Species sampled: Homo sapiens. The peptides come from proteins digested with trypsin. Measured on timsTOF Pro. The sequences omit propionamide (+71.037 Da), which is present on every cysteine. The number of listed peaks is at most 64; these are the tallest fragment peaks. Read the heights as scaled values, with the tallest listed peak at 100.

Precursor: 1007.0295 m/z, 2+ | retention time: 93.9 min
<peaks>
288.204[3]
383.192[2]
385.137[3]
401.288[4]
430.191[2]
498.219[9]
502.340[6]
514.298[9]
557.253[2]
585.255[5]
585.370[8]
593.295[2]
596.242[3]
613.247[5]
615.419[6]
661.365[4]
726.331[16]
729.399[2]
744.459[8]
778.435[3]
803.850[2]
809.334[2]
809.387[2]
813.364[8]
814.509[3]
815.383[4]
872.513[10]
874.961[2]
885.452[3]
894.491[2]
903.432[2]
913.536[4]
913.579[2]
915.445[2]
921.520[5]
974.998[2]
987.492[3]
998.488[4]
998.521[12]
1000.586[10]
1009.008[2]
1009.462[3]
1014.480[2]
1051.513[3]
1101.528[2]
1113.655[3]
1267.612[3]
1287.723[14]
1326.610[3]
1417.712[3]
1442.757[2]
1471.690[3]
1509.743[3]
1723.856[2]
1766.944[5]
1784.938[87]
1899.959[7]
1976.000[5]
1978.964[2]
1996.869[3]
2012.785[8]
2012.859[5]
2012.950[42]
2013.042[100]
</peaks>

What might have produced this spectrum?
LDPGDDISSLQQEITILR
Assignment confidence: 0.99

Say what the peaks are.
- 288.204: y2+
- 401.288: y3+
- 502.340: y4+
- 615.419: y5+
- 744.459: y6+
- 872.513: y7+
- 1000.586: y8+
- 1113.655: y9+
- 1287.723: y11+
- 1784.938: y16+
- 1899.959: y17+
- 383.192: b4+
- 498.219: b5+
- 613.247: b6+
- 726.331: b7+
- 813.364: b8+
- 1766.944: y16-H2O+
- 585.255: a6+
- 998.521: precursor-NH3++
- 2013.042: precursor+
- 385.137: internal DPGD

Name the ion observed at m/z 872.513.
Ion: y7+. m/z: 872.513. Corresponds to the last 7 residues (QEITILR), charge 1+.

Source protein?
Mitogen-activated protein kinase kinase kinase kinase 2 (MAP4K2, Q12851), residues 49 to 66.

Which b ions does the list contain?
b4, b5, b6, b7 and b8.